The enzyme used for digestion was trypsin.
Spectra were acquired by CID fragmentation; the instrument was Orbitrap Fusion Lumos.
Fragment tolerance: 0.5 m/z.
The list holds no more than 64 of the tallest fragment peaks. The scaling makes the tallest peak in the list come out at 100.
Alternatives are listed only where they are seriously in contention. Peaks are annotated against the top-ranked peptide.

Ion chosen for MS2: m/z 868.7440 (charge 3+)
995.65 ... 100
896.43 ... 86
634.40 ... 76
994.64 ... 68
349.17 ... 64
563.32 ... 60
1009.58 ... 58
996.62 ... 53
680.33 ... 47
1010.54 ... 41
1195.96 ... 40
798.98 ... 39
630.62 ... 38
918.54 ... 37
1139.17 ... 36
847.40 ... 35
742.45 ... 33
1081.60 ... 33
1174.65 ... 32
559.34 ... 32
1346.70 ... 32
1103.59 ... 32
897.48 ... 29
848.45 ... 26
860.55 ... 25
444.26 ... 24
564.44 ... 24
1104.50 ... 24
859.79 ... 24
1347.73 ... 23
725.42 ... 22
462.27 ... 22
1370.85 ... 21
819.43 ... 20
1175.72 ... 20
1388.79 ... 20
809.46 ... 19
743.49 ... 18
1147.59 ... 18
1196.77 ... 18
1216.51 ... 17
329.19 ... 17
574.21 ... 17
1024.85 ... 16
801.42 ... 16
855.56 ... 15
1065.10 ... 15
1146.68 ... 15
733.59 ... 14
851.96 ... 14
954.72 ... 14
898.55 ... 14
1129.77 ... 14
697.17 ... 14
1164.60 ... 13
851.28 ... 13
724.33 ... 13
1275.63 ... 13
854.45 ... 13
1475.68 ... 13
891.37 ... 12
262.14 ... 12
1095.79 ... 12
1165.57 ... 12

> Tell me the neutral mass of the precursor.
2603.210 Da = 3 × (m/z − 1.00728).

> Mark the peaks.
995.65 -> y17++, 896.43 -> y8+, 1009.58 -> y9+, 680.33 -> y6+, 1010.54 -> y9+ isotope, 630.62 -> y11++ or y16+++, 1081.60 -> y19++, 897.48 -> y8+ isotope, 809.46 -> y7+, 329.19 -> b3+, 1146.68 -> y10+, 1475.68 -> y13+

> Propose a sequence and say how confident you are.
SKINDGTSYYTDIHLSESGMMVR - 99%

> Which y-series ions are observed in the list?
y6, y7, y8, y9, y10, y13, y17 and y19.